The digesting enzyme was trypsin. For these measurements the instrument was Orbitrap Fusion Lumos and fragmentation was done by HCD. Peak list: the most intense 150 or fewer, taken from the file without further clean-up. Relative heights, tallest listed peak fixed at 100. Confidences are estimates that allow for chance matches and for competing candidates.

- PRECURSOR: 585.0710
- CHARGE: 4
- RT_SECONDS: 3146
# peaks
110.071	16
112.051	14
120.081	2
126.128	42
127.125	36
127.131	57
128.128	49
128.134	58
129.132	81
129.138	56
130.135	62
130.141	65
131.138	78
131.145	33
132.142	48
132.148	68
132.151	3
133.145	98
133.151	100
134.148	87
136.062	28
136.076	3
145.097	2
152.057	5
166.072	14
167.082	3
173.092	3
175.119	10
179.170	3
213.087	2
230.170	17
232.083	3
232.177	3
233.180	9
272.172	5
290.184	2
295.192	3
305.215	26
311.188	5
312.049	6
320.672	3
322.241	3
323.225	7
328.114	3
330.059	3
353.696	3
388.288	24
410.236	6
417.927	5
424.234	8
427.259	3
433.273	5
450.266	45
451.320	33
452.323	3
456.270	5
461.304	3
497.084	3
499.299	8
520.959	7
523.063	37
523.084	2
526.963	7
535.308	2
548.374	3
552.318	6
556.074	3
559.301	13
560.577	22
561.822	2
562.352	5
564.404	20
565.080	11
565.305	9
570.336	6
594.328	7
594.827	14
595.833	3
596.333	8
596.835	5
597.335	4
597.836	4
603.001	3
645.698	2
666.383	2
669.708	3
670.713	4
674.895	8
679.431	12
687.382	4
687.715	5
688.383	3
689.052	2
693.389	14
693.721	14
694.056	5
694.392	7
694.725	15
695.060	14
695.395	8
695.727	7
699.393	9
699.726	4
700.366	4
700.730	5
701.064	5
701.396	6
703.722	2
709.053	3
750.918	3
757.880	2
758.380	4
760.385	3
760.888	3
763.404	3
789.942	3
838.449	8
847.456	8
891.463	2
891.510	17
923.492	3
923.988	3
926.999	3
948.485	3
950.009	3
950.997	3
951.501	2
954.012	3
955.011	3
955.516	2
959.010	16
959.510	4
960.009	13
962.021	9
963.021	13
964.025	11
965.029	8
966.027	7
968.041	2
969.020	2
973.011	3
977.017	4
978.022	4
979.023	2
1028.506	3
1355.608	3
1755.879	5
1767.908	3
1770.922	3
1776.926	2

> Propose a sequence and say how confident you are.
1) [TMTpro]-QREEK[TMTpro]S[Phospho]PDDLK[TMTpro]: almost certain

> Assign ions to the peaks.
133.151 is reporter, 133.145 is reporter, 134.148 is reporter, 129.132 is reporter, 131.138 is reporter, 132.148 is reporter, 130.141 is reporter, 130.135 is reporter, 128.134 is reporter, 127.131 is reporter, 129.138 is reporter, 128.128 is reporter, 132.142 is reporter, 126.128 is reporter, 127.125 is reporter, 451.320 is y1, 131.145 is reporter, 305.215 is tag ion, 560.577 is prec-H3PO4 4+, 564.404 is y2, 891.510 is y5, 679.431 is y3, 674.895 is b6-H3PO4 2+, 847.456 is b4, 424.234 is b4 2+, 838.449 is b9-H3PO4 2+, 433.273 is b1, 427.259 is b5 3+, 132.151 is reporter, 328.114 is int PDD, 452.323 is y1 M+1, 763.404 is b7-H2O 2+, 295.192 is b2 2+